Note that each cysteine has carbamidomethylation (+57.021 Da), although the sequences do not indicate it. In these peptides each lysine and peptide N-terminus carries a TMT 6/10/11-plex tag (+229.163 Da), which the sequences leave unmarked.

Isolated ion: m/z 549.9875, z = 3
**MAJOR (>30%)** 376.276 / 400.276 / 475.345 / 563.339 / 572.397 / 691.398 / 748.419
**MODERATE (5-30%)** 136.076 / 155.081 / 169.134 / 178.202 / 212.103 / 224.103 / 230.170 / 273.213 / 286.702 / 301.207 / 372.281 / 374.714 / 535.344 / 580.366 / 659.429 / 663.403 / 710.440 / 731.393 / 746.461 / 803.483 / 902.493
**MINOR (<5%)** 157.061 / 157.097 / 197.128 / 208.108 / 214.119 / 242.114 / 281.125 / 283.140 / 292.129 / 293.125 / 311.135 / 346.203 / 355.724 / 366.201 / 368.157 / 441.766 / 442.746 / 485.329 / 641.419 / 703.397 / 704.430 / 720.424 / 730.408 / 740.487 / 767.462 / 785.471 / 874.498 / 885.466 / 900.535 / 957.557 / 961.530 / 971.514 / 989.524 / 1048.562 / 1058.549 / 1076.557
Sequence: AVYQGPGSSPVK
Confidence: 0.99
Competing matches: none found
Mods: only the fixed ones; Calculated monoisotopic mass: 1646.9398 Da; Precursor mass error: +0.6 ppm; Backbone bonds with an ion: 11 of 11; Organism: Mus musculus; Neutral mass: 1646.941 Da
Peak assignments: imm. Y at 136.076; internal GP at 155.081; internal PV-CO at 169.134; internal PV at 197.128; internal GPG at 212.103; internal PGS-H2O at 224.103; whole tag at 230.170; internal PGS at 242.114; a1 at 273.213; internal QGP at 283.140; y3++ at 286.702; internal YQ at 292.129; b1 at 301.207; a2 at 372.281; y1 at 376.276; b2 at 400.276; y7-H2O++ at 441.766; y2 at 475.345; a3 at 535.344; b3 at 563.339; y3 at 572.397; y4-H2O at 641.419; y4 at 659.429; a4 at 663.403; b4 at 691.398; a5 at 720.424; b5-H2O at 730.408; b5-NH3 at 731.393; y5 at 746.461; b5 at 748.419; y6-H2O at 785.471; y6 at 803.483; a7 at 874.498; b7-NH3 at 885.466; y7 at 900.535; b7 at 902.493; y8 at 957.557; a8 at 961.530; b8-H2O at 971.514; b8 at 989.524; a9 at 1048.562; b9-H2O at 1058.549; b9 at 1076.557

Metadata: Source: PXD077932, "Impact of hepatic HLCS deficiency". The specimen is from Mus musculus. The sample: run type: fraction series; material: liver; genotype: Hlcs floxed; time: 24 h fasted; tmt mix: eGFP-injected control and iCre-injected Hlcs liver knockout; fraction: 6. enzyme=trypsin. Fragmentation was carried out by HCD, with Orbitrap Fusion Lumos as the instrument.